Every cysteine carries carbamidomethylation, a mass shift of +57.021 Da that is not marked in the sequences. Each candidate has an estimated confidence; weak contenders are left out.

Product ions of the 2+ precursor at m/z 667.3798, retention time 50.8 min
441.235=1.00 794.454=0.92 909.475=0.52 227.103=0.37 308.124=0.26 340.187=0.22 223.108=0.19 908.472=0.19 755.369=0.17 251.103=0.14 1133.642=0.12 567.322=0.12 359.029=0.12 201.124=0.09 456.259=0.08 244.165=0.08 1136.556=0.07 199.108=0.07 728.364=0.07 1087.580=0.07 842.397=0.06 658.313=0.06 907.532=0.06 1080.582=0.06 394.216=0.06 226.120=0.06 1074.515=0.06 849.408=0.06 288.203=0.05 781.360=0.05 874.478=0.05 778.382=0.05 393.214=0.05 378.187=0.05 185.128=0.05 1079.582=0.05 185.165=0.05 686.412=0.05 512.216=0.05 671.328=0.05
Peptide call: VTPEIPAGLPSPR
Confidence: high, 90%
Modified residues: none
Calculated mass: 1332.7402 Da
Matched intensity: 45%
Backbone bonds with an ion: 4 of 12
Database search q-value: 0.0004
From protein: Tumor necrosis factor ligand superfamily member 9 (TNFSF9, P41273)
Protein positions: 240-252
Organism: Homo sapiens
Neutral mass: 1332.745 Da
Residues whose order the peaks leave open: V1-T2, P3-E4, P6-L9, P10-R13
Peak assignments: 201.124 (b2), 226.120 (int(PAG)), 340.187 (int(PEI)), 441.235 (int(TPEI)), 456.259 (y4), 567.322 (y11++), 794.454 (y8), 907.532 (y9), 1133.642 (y11)

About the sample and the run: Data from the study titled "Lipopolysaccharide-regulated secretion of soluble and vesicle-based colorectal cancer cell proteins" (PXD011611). The analysed material came from Homo sapiens. Sample details: health: colorectal cancer. The protease used was trypsin. MS2 spectra: HCD, acquired on Q Exactive.